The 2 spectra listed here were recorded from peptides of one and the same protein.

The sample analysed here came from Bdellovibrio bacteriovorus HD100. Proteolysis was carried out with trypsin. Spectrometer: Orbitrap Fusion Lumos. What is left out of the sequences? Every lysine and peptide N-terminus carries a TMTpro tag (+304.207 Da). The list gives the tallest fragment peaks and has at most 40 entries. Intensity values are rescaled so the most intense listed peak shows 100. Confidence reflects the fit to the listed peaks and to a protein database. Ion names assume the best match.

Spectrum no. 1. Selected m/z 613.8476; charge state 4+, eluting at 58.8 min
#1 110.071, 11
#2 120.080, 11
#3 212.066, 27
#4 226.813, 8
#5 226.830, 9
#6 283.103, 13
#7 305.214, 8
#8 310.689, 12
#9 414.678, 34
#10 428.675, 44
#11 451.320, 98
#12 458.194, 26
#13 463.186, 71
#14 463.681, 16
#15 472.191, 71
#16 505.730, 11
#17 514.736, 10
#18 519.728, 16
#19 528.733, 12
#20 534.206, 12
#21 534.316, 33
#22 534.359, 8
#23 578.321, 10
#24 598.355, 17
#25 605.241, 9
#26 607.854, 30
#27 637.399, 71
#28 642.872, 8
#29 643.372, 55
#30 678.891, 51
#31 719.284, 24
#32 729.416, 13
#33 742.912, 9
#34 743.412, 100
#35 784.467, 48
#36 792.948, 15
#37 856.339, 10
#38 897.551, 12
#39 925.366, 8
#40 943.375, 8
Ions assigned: 451.320 [y1 +K] | 598.355 [y2 +M[Oxidation]] | 534.316 [b4^2+] | 607.854 [b5^2+ +F] | 643.372 [b6^2+ +A] | 678.891 [b7^2+ +A] | 743.412 [b8^2+ +E] | 792.948 [b9^2+ +V] | 534.359 [y2-CH4SO] | 120.080 [imm. F] | 305.214 [cleaved tag]
Shortlist:
1. KTNDFAAEVAAQM[Oxidation]K, probability 0.99

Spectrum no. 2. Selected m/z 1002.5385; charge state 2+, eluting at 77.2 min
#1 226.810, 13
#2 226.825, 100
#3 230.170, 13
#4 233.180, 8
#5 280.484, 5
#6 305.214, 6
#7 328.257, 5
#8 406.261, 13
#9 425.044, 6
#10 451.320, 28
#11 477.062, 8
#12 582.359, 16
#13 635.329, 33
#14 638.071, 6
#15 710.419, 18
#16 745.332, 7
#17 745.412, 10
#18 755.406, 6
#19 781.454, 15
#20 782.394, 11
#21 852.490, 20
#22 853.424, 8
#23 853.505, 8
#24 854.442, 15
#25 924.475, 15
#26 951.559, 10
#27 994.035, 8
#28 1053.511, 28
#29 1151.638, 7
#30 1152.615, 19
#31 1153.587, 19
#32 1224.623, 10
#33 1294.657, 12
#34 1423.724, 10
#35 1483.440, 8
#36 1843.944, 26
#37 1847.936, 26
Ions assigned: 451.320 [y1 +K] | 582.359 [y2 +M] | 710.419 [y3 +Q] | 781.454 [y4 +A] | 852.490 [y5 +A] | 951.559 [y6 +V] | 1151.638 [y8 +AE] | 406.261 [b1 +T] | 635.329 [b3 +ND] | 782.394 [b4 +F] | 924.475 [b6 +AA] | 1053.511 [b7 +E] | 1294.657 [b10 +VAA] | 305.214 [cleaved tag]
Shortlist:
1. TNDFAAEVAAQMK, probability 0.99

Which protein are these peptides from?
Elongation factor Ts (tsf, P61331).

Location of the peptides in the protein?
KTNDFAAEVAAQMK (293-306), TNDFAAEVAAQMK (294-306).

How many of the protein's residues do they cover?
They account for 14 of the protein's 308 residues (5%).